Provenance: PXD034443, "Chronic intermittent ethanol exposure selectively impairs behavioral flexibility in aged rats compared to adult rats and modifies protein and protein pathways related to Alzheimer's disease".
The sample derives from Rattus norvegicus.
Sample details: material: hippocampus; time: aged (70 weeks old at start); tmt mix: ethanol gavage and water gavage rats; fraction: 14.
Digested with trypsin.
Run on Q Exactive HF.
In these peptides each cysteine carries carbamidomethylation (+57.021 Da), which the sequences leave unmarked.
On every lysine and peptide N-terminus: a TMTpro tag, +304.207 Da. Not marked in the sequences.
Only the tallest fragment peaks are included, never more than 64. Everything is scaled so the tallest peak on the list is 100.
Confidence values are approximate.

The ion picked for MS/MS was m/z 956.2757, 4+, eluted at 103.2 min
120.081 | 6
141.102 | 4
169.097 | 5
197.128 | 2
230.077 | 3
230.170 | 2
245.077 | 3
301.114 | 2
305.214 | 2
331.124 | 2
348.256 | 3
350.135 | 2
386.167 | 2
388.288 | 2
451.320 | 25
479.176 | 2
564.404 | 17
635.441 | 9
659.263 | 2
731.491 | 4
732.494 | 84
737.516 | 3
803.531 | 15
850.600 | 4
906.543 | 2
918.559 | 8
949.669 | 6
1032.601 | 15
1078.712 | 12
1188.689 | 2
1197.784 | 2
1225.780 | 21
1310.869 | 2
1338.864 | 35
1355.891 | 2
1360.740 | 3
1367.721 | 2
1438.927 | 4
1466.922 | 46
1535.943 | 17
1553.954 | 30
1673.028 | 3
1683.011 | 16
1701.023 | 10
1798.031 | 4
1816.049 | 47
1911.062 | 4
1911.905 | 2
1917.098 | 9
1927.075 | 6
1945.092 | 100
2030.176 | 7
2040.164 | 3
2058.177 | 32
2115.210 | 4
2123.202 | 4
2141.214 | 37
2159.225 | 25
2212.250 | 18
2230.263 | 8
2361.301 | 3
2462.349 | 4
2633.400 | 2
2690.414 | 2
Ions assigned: {"451.320": "y1 +K", "564.404": "y2 +L", "635.441": "y3 +A", "732.494": "y4 +P", "803.531": "y5 +A", "918.559": "y6 +D", "1032.601": "y7 +N", "1188.689": "y9 +GV", "1360.740": "y11 +GD", "737.516": "b1 +K", "850.600": "b2 +I", "949.669": "b3 +V", "1078.712": "b4 +E", "1225.780": "b5 +F", "1338.864": "b6 +L", "1466.922": "b7 +Q", "1553.954": "b8 +S", "1701.023": "b9 +F", "1816.049": "b10 +D", "1945.092": "b11 +E", "2058.177": "b12 +I", "2159.225": "b13 +T", "2230.263": "b14 +A", "2361.301": "b15 +M", "2462.349": "b16 +T", "1535.943": "b8-H2O", "1683.011": "b9-H2O", "1798.031": "b10-H2O", "1927.075": "b11-H2O", "2040.164": "b12-H2O", "2141.214": "b13-H2O", "2212.250": "b14-H2O", "1197.784": "a5", "1310.869": "a6", "1438.927": "a7", "1673.028": "a9", "1917.098": "a11", "2030.176": "a12", "141.102": "internal AP-CO", "169.097": "internal AP", "230.077": "internal ND", "245.077": "internal DE", "301.114": "internal NDA", "331.124": "internal TGDG", "350.135": "internal SFD", "386.167": "internal DGVN", "479.176": "internal SFDE", "120.081": "imm F", "305.214": "intact tag"}
First choice: KIVEFLQSFDEITAMTGDGVNDAPALK (confidence 99%)
Elemental formula: C153[13C]21H280N34[15N]6O52S
Calculated mass: 3821.0743 Da
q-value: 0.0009
Precursor neutral mass: 3821.074 Da
Order taken from the database: G17-D18, G19-V20